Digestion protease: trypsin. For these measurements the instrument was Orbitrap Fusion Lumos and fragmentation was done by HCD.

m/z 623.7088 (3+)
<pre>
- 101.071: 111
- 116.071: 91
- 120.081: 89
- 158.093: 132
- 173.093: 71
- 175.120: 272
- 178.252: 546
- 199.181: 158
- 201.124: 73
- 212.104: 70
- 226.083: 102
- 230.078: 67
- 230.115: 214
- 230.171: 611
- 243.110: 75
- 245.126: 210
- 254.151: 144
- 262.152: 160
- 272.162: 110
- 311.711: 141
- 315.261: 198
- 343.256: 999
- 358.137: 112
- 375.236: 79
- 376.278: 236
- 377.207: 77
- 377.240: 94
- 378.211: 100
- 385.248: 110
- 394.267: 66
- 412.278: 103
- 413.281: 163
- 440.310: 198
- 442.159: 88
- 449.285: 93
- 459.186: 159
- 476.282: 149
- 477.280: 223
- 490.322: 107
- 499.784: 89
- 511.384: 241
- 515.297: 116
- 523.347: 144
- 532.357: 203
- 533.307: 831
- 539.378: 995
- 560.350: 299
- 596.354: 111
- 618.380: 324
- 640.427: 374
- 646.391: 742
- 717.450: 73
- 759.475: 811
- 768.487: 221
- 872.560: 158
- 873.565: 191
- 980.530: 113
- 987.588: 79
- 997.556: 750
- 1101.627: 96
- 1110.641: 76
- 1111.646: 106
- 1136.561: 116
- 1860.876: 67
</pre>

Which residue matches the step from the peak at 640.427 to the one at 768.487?
The two peaks differ by 128.060; this matches glutamine (Q), residue mass 128.059.

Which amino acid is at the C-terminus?
Arginine, R.

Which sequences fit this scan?
(+229.16)-LPVTQNDILIGTISR
ID confidence: firm

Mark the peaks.
mz,ion
175.12,y1
262.15,y2
375.24,y3
476.28,y4
533.31,y5
646.39,y6
759.48,y7
872.56,y8
987.59,y9
1101.63,y10
343.26,b1
440.31,b2
539.38,b3
640.43,b4
768.49,b5
997.56,b7
1110.64,b8
158.09,y1-17
245.13,y2-17
515.30,y5-18
980.53,b7-17
315.26,a1
511.38,a3
201.12,int VT
212.10,int TQ-18
230.08,int ND
230.12,int TQ
243.11,int QN
254.15,int IGT-18
272.16,int IGT
358.14,int QND
385.25,int LIGT
459.19,int TQND
101.07,imm Q
230.17,whole tag

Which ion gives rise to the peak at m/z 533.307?
The peak at m/z 533.307 belongs to y5, i.e. the last 5 residues (GTISR), charge 1+.

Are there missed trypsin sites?
Count: 0.